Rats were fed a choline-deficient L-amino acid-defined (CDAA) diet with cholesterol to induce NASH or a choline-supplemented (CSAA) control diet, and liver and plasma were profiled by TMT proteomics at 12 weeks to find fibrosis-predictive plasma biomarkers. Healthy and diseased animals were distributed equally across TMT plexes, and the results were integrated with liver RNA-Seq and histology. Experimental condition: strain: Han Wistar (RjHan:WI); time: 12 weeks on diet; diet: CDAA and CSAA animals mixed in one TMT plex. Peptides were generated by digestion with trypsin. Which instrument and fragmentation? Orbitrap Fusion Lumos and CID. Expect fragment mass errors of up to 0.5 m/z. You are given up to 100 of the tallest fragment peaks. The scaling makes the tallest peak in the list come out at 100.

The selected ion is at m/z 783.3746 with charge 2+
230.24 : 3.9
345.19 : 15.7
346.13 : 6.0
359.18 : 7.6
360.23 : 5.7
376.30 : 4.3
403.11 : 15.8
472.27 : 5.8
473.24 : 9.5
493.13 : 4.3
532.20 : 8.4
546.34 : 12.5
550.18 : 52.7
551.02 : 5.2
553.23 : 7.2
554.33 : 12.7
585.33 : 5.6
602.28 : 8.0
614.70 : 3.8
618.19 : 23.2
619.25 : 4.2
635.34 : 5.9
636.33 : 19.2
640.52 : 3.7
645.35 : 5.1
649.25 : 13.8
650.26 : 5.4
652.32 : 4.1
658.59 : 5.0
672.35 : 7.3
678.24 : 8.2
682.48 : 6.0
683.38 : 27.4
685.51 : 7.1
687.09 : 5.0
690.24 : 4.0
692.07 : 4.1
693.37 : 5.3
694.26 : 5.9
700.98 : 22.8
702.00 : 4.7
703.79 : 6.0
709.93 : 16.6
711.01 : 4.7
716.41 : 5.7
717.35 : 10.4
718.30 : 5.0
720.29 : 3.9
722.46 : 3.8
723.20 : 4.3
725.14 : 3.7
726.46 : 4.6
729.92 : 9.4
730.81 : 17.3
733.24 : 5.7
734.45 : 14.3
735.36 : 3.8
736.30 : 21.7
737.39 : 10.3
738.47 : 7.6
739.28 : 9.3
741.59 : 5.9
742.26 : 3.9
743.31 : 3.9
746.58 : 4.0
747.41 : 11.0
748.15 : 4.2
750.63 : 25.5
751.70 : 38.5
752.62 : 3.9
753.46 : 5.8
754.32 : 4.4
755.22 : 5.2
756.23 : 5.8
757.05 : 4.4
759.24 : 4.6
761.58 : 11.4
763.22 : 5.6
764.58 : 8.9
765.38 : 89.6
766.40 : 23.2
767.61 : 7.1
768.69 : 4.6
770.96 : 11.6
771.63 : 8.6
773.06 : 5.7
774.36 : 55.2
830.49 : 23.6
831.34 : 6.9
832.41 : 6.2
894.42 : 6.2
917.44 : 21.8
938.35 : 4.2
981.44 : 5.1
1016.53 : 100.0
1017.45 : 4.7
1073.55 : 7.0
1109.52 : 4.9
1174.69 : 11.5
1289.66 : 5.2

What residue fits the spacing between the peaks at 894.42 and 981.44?
Spacing 87.02 -> serine (S), residue mass 87.03.

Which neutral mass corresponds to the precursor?
A neutral mass of 1564.735 Da follows from (m/z − 1.00728) × 2.

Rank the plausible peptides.
[TMT6plex]-LNQSGTSVGTDEE
Posterior probability: 99%

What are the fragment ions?
* 493.13 = y4
* 532.20 = y5-H2O
* 550.18 = y5
* 551.02 = y5+i
* 585.33 = b3
* 649.25 = y6
* 650.26 = y6+i
* 672.35 = b4
* 736.30 = y7
* 737.39 = y7+i
* 774.36 = precursor-H2O²⁺
* 830.49 = b6
* 831.34 = b6+i
* 894.42 = y9
* 917.44 = b7
* 981.44 = y10
* 1016.53 = b8
* 1017.45 = b8+i
* 1073.55 = b9
* 1109.52 = y11
* 1174.69 = b10
* 1289.66 = b11

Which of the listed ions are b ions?
b3, b4, b6, b7, b8, b9, b10 and b11.